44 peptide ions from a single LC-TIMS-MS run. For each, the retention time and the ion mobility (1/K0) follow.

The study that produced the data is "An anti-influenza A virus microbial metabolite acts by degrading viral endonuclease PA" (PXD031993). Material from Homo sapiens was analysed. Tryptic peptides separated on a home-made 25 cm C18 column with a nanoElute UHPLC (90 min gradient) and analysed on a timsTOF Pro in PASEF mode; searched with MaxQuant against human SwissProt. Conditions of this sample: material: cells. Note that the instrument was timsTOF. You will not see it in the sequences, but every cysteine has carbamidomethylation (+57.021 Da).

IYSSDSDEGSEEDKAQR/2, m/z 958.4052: 7.9 min, 1/K0 1.099
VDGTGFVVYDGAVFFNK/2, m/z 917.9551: 77.6 min, 1/K0 1.138
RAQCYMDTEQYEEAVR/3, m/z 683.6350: 32.4 min, 1/K0 0.889
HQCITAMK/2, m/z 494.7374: 8.5 min, 1/K0 0.850
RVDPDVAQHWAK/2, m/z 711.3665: 20.2 min, 1/K0 1.002
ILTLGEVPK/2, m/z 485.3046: 45.5 min, 1/K0 0.859
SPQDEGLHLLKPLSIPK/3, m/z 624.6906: 54.8 min, 1/K0 0.890
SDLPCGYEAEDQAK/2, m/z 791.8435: 24.5 min, 1/K0 1.021
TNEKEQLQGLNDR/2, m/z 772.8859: 14.3 min, 1/K0 1.035
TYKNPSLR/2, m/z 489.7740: 8.7 min, 1/K0 0.851
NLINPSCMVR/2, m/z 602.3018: 43.5 min, 1/K0 0.900
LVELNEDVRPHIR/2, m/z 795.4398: 32.3 min, 1/K0 1.082
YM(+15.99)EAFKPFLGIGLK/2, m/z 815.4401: 66.9 min, 1/K0 1.116
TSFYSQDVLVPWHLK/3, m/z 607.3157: 69.8 min, 1/K0 0.897
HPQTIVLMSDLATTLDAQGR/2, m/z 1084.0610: 72.8 min, 1/K0 1.276
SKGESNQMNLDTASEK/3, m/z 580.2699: 11.7 min, 1/K0 0.807
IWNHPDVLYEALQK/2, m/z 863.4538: 57.5 min, 1/K0 1.114
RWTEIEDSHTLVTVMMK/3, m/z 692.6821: 55.6 min, 1/K0 0.933
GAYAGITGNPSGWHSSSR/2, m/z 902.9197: 28.3 min, 1/K0 1.125
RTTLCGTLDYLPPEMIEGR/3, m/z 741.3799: 65.2 min, 1/K0 0.905
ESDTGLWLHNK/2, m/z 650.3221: 28.6 min, 1/K0 0.978
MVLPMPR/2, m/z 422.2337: 45.2 min, 1/K0 0.786
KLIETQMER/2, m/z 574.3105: 15.3 min, 1/K0 0.923
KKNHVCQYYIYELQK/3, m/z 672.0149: 26.6 min, 1/K0 0.878
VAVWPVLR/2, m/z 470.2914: 59.8 min, 1/K0 0.798
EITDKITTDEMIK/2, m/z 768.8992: 36.5 min, 1/K0 1.072
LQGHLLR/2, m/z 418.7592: 12.9 min, 1/K0 0.817
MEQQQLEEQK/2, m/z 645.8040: 10.3 min, 1/K0 0.955
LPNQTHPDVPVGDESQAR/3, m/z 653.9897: 23.4 min, 1/K0 0.850
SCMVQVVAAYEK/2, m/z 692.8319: 45.6 min, 1/K0 0.980
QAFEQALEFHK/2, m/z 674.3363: 38.8 min, 1/K0 0.987
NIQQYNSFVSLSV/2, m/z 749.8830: 75.4 min, 1/K0 1.014
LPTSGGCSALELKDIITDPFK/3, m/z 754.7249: 77.3 min, 1/K0 0.947
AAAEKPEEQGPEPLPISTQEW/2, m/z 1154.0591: 62.0 min, 1/K0 1.263
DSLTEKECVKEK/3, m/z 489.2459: 7.8 min, 1/K0 0.790
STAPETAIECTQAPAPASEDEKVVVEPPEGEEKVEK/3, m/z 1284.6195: 41.0 min, 1/K0 1.236
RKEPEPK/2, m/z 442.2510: 1.4 min, 1/K0 0.818
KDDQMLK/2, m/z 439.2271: 7.7 min, 1/K0 0.795
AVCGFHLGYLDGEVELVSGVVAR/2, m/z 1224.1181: 80.8 min, 1/K0 1.329
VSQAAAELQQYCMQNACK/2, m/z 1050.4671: 38.5 min, 1/K0 1.185
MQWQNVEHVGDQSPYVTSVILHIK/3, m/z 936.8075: 69.2 min, 1/K0 1.088
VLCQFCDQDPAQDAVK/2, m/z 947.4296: 38.2 min, 1/K0 1.133
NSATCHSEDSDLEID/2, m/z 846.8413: 24.5 min, 1/K0 1.042
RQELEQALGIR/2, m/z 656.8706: 34.4 min, 1/K0 0.975